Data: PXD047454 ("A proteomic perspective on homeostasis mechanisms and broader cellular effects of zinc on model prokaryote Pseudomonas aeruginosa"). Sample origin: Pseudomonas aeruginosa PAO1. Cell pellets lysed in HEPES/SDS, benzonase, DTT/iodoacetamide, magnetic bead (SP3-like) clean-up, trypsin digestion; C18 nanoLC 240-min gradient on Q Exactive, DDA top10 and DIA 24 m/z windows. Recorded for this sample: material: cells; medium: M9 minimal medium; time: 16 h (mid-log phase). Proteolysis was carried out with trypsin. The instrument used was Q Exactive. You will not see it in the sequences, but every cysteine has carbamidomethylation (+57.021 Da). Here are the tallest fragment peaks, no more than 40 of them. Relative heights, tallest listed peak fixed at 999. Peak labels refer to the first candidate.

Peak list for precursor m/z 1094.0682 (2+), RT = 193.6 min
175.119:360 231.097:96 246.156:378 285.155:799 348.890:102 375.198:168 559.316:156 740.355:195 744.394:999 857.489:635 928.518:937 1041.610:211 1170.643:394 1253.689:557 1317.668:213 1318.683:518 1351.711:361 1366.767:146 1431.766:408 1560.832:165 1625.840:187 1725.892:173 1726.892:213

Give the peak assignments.
175.119 y1, 246.156 y2, 375.198 y3, 559.316 y5, 744.394 y7, 857.489 y8, 928.518 y9, 1041.610 y10, 1170.643 y11, 1317.668 y12, 285.155 b3, 1253.689 y12-64, 1366.767 y13-64, 1725.892 y16-64, 740.355 b7-17, 231.097 int TE, 1726.892 y16-64 M+1

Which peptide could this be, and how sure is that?
1) INGITEEIM(ox)EIALGQALEAR (prob. 0.99)

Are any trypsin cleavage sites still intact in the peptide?
None were missed.

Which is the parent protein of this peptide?
Polyribonucleotide nucleotidyltransferase (pnp, Q9HV59), residues 512 to 531.